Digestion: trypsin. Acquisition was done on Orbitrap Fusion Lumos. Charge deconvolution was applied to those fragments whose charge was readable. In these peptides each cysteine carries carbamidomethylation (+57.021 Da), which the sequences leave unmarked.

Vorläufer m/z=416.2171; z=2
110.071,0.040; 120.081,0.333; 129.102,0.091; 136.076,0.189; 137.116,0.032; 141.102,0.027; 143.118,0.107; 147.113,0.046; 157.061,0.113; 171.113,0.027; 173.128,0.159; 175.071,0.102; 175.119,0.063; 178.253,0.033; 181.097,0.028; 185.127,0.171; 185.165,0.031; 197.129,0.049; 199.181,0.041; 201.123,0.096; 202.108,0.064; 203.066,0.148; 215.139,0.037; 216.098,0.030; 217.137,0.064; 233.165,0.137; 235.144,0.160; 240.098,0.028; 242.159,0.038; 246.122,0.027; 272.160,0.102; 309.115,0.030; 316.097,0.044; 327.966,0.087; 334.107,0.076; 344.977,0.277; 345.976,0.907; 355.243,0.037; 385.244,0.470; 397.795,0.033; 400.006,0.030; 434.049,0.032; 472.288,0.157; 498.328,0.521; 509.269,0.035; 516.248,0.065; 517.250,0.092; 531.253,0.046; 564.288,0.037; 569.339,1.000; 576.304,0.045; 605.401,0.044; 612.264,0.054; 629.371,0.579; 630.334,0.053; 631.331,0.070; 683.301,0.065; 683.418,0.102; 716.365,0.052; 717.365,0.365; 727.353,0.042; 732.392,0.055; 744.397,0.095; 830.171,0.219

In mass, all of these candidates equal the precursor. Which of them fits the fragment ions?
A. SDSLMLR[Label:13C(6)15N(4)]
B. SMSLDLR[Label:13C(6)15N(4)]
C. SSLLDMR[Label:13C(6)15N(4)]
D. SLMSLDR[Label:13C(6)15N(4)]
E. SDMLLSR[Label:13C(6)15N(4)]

E

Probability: 99%
Explained peaks: 629.371 -> y5, 498.328 -> y4, 385.244 -> y3, 185.127 -> y1, 203.066 -> b2, 272.160 -> y2, 175.071 -> a2, 744.397 -> y6, 334.107 -> b3, 316.097 -> b3-H2O